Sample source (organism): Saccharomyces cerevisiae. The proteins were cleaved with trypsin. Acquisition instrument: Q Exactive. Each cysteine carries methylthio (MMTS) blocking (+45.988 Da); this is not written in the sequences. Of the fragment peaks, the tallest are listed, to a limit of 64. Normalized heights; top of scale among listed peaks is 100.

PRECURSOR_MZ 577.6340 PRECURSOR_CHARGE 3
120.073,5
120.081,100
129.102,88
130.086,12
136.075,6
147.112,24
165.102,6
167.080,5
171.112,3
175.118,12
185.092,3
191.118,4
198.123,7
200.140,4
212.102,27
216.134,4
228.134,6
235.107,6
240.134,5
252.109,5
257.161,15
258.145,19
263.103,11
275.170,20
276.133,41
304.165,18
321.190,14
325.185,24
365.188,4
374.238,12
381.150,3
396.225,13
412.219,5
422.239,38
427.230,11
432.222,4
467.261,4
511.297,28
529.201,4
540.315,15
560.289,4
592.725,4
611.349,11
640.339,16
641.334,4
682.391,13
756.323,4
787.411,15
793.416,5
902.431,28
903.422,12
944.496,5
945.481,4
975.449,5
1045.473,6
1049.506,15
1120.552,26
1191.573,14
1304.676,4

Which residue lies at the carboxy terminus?
K = lysine.

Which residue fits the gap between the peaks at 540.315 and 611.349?
They sit 71.034 apart, and that matches alanine (A) (residue mass 71.037).

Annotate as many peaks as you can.
120.08 = imm. F | 129.10 = y1-H2O | 130.09 = y1-NH3 | 147.11 = y1 | 167.08 = internal SP-H2O | 185.09 = internal SP | 198.12 = b2-H2O | 200.14 = internal NL-CO | 212.10 = internal PN | 216.13 = b2 | 228.13 = internal NL | 235.11 = internal FD-CO | 252.11 = internal HN | 263.10 = internal FD | 325.19 = internal PNL | 374.24 = y3 | 381.15 = internal EHN | 396.23 = internal PNLA | 412.22 = internal SPNL | 427.23 = b4 | 467.26 = internal PNLAA | 511.30 = y4 | 529.20 = internal DFEH | 540.32 = b5 | 611.35 = b6 | 640.34 = y5 | 682.39 = b7 | 787.41 = y6 | 902.43 = y7 | 944.50 = b9 | 1049.51 = y8 | 1120.55 = y9 | 1191.57 = y10 | 1304.68 = y11

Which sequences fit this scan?
KSPNLAAFDFEHNIK
Reliability: near certain, 99%

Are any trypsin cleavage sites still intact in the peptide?
1 left uncut: after K1.

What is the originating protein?
Nucleolar complex protein 2 (NOC2, P39744), residues 534 to 548.